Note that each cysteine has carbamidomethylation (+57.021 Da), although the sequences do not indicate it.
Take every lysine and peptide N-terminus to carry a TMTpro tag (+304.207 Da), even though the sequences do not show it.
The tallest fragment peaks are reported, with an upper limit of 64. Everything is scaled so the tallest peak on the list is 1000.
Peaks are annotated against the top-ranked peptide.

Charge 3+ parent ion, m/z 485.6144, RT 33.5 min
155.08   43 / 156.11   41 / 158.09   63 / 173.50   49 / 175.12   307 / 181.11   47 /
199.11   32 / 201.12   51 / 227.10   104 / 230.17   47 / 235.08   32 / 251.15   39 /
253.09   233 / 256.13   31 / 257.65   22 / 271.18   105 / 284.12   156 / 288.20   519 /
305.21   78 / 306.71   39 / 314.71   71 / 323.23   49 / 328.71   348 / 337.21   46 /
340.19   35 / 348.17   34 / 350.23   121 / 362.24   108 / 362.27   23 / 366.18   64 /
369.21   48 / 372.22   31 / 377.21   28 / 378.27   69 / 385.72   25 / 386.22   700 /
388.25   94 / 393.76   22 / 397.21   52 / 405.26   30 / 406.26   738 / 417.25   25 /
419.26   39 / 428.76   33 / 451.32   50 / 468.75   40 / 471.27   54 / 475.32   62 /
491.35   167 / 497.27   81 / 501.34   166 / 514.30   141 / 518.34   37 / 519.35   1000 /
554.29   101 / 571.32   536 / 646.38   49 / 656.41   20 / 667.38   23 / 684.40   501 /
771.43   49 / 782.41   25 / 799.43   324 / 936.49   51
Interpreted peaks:
internal-GP 155.08
y1-NH3 158.09
y1 175.12
internal-PE-CO 199.11
internal-PE 227.10
internal-LH 251.15
internal-HD 253.09
y4++ 257.65
y2-NH3 271.18
internal-GPE 284.12
y2 288.20
intact tag 305.21
b3++ 328.71
internal-PEI 340.19
internal-LHD 366.18
b4-H2O++ 377.21
a1 378.27
b4++ 386.22
internal-IGPE 397.21
b1 406.26
y3 417.25
y8++ 468.75
b6++ 471.27
a2 491.35
y4-NH3 497.27
b2-H2O 501.34
y4 514.30
b2 519.35
y5-NH3 554.29
y5 571.32
b3 656.41
y6-NH3 667.38
y6 684.40
b4 771.43
y7-NH3 782.41
y7 799.43
y8 936.49
Shortlist: {"TLHDIGPEIR": "99%"}
PTMs: only the fixed ones
Molecular formula: C58[13C]7H108N16[15N]2O19
Precursor mass error: +0.0 ppm
Cleavages seen: 9 of 9
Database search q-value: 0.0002
Residues the ladder does not order: none

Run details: The sample was sourced from Rattus norvegicus. Conditions of this sample: material: whole brain. Proteins were digested with trypsin. Data were collected with HCD fragmentation on Orbitrap Fusion.